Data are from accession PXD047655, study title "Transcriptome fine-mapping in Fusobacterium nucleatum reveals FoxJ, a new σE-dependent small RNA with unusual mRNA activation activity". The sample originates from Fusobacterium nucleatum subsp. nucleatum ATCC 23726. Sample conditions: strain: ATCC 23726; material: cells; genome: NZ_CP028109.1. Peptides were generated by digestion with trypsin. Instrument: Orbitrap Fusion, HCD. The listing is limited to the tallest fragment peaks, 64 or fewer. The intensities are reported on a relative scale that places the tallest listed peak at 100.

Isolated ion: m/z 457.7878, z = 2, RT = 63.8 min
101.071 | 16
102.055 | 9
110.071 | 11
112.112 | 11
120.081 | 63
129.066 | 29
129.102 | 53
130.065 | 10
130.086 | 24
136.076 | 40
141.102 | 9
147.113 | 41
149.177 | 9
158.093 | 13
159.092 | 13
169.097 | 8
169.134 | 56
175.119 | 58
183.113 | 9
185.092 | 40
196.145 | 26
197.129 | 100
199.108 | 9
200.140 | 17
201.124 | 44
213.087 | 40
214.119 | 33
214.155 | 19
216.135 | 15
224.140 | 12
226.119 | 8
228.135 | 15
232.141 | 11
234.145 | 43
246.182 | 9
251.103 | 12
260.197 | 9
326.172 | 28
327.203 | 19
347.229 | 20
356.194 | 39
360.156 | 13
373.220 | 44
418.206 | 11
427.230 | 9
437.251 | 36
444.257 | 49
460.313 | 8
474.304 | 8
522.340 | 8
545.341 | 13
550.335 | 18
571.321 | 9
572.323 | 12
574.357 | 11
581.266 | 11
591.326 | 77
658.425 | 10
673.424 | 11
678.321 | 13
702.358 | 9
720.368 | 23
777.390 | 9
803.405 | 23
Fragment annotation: 147.11 y1, 234.15 y2, 347.23 y3, 460.31 y4, 574.36 y5, 673.42 y6, 129.10 y1-H2O, 130.09 y1-NH3, 216.14 y2-H2O, 224.14 b2-H2O, 437.25 b4-H2O, 550.34 b5-H2O, 101.07 a1, 214.16 a2
Suggested sequence: QIVNIISK, probability 0.99
Share of listed intensity explained: 22%
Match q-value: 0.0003
Source protein: Polyprenyl synthetase (ispA, D5RBT3)
Organism: Fusobacterium nucleatum
Neutral mass: 913.561 Da
Order not fixed by the main ion series: Q1-I2